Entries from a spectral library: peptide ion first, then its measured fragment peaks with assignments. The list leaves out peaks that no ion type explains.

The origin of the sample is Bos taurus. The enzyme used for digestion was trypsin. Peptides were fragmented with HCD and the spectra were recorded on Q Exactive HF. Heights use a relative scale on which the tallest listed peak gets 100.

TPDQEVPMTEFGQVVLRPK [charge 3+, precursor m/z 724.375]
120.081[59%] [Imm-F] 129.103[100%] [y1-H2O] 130.085[14%] [y1-NH3] 147.113[41%] [y1] 171.113[20%] [a2]
244.164[20%] [y2] 513.352[20%] [y4] 569.256[14%] [PDQEV internal] 571.232[14%] [b5] 612.419[53%] [y5]
670.303[55%] [b6] 711.485[42%] [y6] 751.412[23%] [y13^2] 839.555[18%] [y7] 896.571[54%] [y8]
1043.651[22%] [y9] 1128.479[16%] [b10] 1501.837[16%] [y13]
Confidence in the match: high, 99%

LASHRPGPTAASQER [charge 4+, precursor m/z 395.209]
110.072[32%] [Imm-H] 112.087[12%] [Imm-R-NH3] 157.133[38%] [a2] 158.092[22%] [y1-NH3] 171.113[36%] [PT-CO internal]
175.119[85%] [y1] 185.128[27%] [b2] 199.110[14%] [PT internal] 260.131[12%] [y4^2] 304.162[55%] [y2]
311.182[18%] [RPG internal] 360.200[17%] [b7^2] 415.192[50%] [y3-NH3] 432.219[52%] [y3] 450.244[58%] [b9-H2O^2]
459.250[56%] [b9^2] 485.768[20%] [b10-H2O^2] 486.269[21%] [b10-H2O^2+i] 494.769[63%] [b10^2] 501.243[13%] [y4-H2O]
502.222[24%] [y4-NH3] 519.250[100%] [y4] 530.292[16%] [b11^2] 565.318[26%] [b5] 572.285[16%] [y5-H2O]
719.396[12%] [b7]
Confidence in the match: high, 99%

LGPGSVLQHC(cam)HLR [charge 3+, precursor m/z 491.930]
110.071[100%] [Imm-H] 143.117[30%] [a2] 171.113[38%] [b2] 175.119[84%] [y1] 435.226[50%] [y11^3]
435.562[55%] [y11^3+i] 482.247[22%] [y7^2] 585.289[31%] [y4] 603.813[52%] [y10^2] 722.346[38%] [y5]
850.405[33%] [y6]
Confidence in the match: high, 99%